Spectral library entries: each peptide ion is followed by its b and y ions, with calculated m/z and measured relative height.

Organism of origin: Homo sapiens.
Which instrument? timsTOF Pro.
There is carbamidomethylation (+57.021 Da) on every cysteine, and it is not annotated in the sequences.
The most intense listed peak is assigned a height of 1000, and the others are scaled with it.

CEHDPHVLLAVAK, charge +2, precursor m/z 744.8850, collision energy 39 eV
• (542.166;1000) = b4
• (427.139;780) = b3
• (218.150;637) = y2
• (947.604;610) = y9
• (501.340;439) = y5
• (988.431;341) = b8
• (875.346;247) = b7
• (388.255;225) = y4
• (776.278;220) = b6
• (850.551;154) = y8
• (317.218;137) = y3
• (1101.515;137) = b9
• (713.492;115) = y7
• (1172.552;110) = b10
• (1062.631;82) = y10
• (1271.620;66) = b11
• (614.424;60) = y6
• (290.081;55) = b2

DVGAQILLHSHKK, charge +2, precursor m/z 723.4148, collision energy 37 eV
• (272.124;1000) = b3
• (471.220;920) = b5
• (636.358;920) = y5
• (584.304;909) = b6
• (215.103;875) = b2
• (343.161;739) = b4
• (749.442;648) = y6
• (1103.668;511) = y9
• (499.299;477) = y4
• (975.610;409) = y8
• (862.526;386) = y7
• (697.388;341) = b7
• (412.267;250) = y3
• (810.472;239) = b8

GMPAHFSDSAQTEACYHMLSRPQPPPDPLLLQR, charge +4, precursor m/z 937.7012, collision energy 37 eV
• (573.338;1000) = y10++
• (945.880;941) = b17++
• (1259.638;941) = y21++
• (1159.599;912) = y19++
• (685.893;853) = y12++
• (524.811;765) = y9++
• (998.051;750) = y17++
• (641.286;456) = b6
• (494.218;412) = b5
• (739.482;353) = y6
• (728.318;323) = b7
• (1079.583;323) = y18++
• (565.240;309) = b11++
• (680.285;177) = b13++

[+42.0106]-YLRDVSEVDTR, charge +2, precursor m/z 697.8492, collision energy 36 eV
• (276.167;1000) = y2
• (689.362;361) = b5
• (776.394;342) = b6
• (905.436;342) = b7
• (490.262;271) = y4
• (1119.532;245) = b9
• (391.194;77) = y3
• (1076.533;65) = y9

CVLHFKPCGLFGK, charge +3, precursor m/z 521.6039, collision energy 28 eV
• (701.887;1000) = y12++
• (389.699;937) = y7++
• (1099.518;848) = b9
• (906.487;835) = y8
• (595.811;823) = y10++
• (657.318;823) = b5
• (652.353;734) = y11++
• (260.106;709) = b2
• (778.392;671) = y7
• (681.339;607) = y6
• (1190.614;532) = y10
• (550.262;519) = b9++
• (351.203;494) = y3
• (464.287;418) = y4
• (393.210;380) = b6++
• (1053.555;367) = y9
• (521.308;329) = y5
• (882.465;316) = b7
• (510.249;291) = b4
• (373.190;279) = b3
• (606.804;279) = b10++
• (527.281;127) = y9++

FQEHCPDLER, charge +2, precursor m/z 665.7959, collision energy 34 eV
• (629.325;1000) = y5
• (789.356;546) = y6
• (926.415;400) = y7
• (417.246;361) = y3
• (276.134;342) = b2
• (542.236;322) = b4
• (702.266;288) = b5
• (1055.458;244) = y8
• (405.177;224) = b3
• (1156.473;190) = b9
• (1027.430;181) = b8
• (914.346;166) = b7
• (532.273;122) = y4

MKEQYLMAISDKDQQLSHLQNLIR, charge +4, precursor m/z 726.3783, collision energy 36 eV
• (756.473;1000) = y6
• (260.143;875) = b2
• (1055.557;828) = y18++
• (1193.631;766) = y20++
• (732.900;750) = y12++
• (515.330;719) = y4
• (462.720;656) = b7++
• (643.389;648) = y5
• (1195.585;609) = b10
• (897.977;555) = y15++
• (675.386;547) = y11++
• (389.185;531) = b3
• (498.238;531) = b8++
• (1112.099;523) = y19++
• (288.203;508) = y2
• (1005.487;477) = b17++
• (611.357;445) = y10++
• (961.971;445) = b16++
• (547.327;438) = y9++
• (990.037;438) = y17++
• (793.391;430) = b6
• (401.287;422) = y3
• (1221.706;391) = y10
• (980.564;383) = y8
• (995.469;383) = b8
• (719.857;367) = b12++
• (680.307;352) = b5
• (954.518;352) = y16++
• (655.810;344) = b11++
• (854.460;344) = y14++
• (517.244;281) = b4
• (1093.648;281) = y9
• (1074.017;273) = b18++
• (378.740;258) = y6++
• (777.371;250) = b13++
• (796.947;211) = y13++
• (893.532;164) = y7
• (1108.553;86) = b9
• (924.432;78) = b7

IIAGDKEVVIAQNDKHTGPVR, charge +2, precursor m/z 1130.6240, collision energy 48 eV
• (727.398;1000) = b7
• (1335.713;928) = y12
• (794.463;870) = y7
• (298.213;739) = b3
• (1151.592;594) = y10
• (666.368;464) = y6
• (529.309;377) = y5
• (1023.533;377) = y9
• (1237.715;362) = b12
• (598.356;348) = b6
• (826.467;333) = b8
• (909.490;203) = y8
• (1222.629;188) = y11
• (925.535;159) = b9
• (1038.619;145) = b10

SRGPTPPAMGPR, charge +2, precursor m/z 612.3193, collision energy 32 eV
• (952.467;1000) = b10
• (499.262;789) = b5
• (272.172;732) = y2
• (596.315;732) = b6
• (725.376;648) = y7
• (980.498;549) = y10
• (764.405;535) = b8
• (826.424;493) = y8
• (244.140;352) = b2
• (301.162;352) = b3
• (628.324;141) = y6
• (923.477;141) = y9
• (1049.520;141) = b11

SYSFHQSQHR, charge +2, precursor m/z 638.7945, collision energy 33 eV
• (527.268;1000) = y4
• (655.327;722) = y5
• (251.103;639) = b2
• (338.135;639) = b3
• (837.353;583) = b7
• (792.386;278) = y6

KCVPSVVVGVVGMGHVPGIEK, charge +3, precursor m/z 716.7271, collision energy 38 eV
• (543.314;1000) = y5
• (770.423;854) = b7
• (880.990;664) = y18++
• (836.462;621) = y8
• (671.354;606) = b6
• (388.201;569) = b3
• (937.013;540) = b19++
• (562.828;503) = b11++
• (463.760;496) = b9++
• (926.513;474) = b9
• (512.766;460) = y10++
• (591.339;460) = b12++
• (640.345;460) = y13++
• (779.441;460) = y7
• (435.249;453) = b8++
• (446.261;453) = y4
• (336.181;416) = b6++
• (930.524;387) = y19++
• (562.300;321) = y11++
• (418.735;307) = y8++
• (642.382;307) = y6
• (689.879;299) = y14++
• (289.133;285) = b2
• (572.286;248) = b5
• (611.834;226) = y12++
• (788.948;219) = y16++
• (385.715;204) = b7++
• (1025.581;197) = b10
• (1312.712;197) = b13
• (869.491;190) = b8
• (967.503;175) = y9
• (1123.593;175) = y11
• (484.255;161) = y9++
• (1001.534;161) = b20++
• (389.239;153) = y3
• (1279.683;153) = y13
• (1378.751;153) = y14
• (485.254;88) = b4
• (1024.524;88) = y10
• (803.434;73) = b16++
• (1124.650;73) = b11

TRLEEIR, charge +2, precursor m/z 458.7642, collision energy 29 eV
• (629.325;1000) = b5
• (659.372;847) = y5
• (546.288;470) = y4
• (500.283;401) = b4
• (288.203;322) = y2
• (417.246;292) = y3
• (371.240;213) = b3
• (258.156;203) = b2
• (742.409;49) = b6